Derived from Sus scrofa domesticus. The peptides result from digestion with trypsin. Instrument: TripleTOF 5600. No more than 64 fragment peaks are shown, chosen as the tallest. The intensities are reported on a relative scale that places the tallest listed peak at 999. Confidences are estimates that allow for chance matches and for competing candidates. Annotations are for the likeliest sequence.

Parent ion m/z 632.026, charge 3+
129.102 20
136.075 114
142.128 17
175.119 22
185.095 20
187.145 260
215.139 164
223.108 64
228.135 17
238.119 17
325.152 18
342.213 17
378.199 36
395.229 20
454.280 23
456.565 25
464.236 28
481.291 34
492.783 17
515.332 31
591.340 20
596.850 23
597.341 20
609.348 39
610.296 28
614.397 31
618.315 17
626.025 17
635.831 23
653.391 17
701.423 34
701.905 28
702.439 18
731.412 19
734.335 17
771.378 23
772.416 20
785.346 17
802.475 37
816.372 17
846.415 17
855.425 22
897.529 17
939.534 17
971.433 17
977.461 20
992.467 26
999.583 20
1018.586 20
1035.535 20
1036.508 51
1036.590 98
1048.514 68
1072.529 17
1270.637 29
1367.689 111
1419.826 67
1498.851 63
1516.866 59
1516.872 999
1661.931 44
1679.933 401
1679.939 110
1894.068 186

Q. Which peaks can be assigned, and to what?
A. y1 (175.119); y4 (515.332); y5 (614.397); y6 (701.423); y7 (802.475); y8 (939.534); y9 (1036.590); y10^2+ (596.850); y11^2+ (653.391); y12 (1419.826); y13 (1516.872); y14 (1679.933); b2 (215.139); b3 (378.199); y6-H2O^2+ (342.213); y9-H2O (1018.586); y12-NH3^2+ (701.905); y13-H2O (1498.851); y14-H2O (1661.931); a2 (187.145); parent-H2O^3+ (626.025); parent (1894.068); internal NL (228.135); internal PNLR (481.291); imm. Y (136.075)

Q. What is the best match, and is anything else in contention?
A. TLYPNLRPHTSVLLNR (prob. 0.99)

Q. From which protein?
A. Uncharacterized protein (A0A287AJR1), residues 283 to 298 (shared; other genes: 1).

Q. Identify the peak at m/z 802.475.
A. That's y7 at m/z 802.475, in other words the last 7 residues (TSVLLNR), charge 1+.

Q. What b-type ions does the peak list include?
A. b2 and b3.

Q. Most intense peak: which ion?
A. m/z: 1516.872 | Ion: y13 | Description: the last 13 residues (PNLRPHTSVLLNR), charge 1+